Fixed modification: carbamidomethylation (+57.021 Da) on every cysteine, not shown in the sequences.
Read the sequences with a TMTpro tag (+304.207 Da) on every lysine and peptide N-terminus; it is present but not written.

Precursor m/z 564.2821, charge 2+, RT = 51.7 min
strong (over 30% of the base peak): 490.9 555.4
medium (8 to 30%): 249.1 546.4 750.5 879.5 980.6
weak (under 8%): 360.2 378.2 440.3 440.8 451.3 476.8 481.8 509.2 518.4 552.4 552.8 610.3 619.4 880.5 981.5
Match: NVTMETE
Assignment confidence: 0.99
Other possibilities: none
Mods: only the fixed ones | Formula: C40[13C]7H79N9[15N]2O18S | Error: -0.4 ppm | Intensity explained: 65% | Cleavages seen: 5 of 6 | From protein: Signal recognition particle 9 kDa protein (SRP9, P49458) | Residues: 80-86 | Organism: Homo sapiens | Measured neutral mass: 1126.550 Da
Fragment assignments:
249.1 y2
378.2 y3
509.2 y4
610.3 y5
518.4 b2
619.4 b3
750.5 b4
879.5 b5
980.6 b6
360.2 y3-H2O
555.4 precursor-H2O++
880.5 b5 isotope
981.5 b6 isotope

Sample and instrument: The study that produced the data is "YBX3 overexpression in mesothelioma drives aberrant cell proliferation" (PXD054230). Organism: Homo sapiens. Sample conditions: material: cultured cells; mixed conditions: mesothelioma patient-derived cell lines 7T, 8T, 13T and healthy primary control cells. Enzymatic digestion was performed using trypsin. How were the spectra acquired? On Orbitrap Fusion Lumos, using CID. Fragment masses are of low resolution, good to about 0.5 m/z.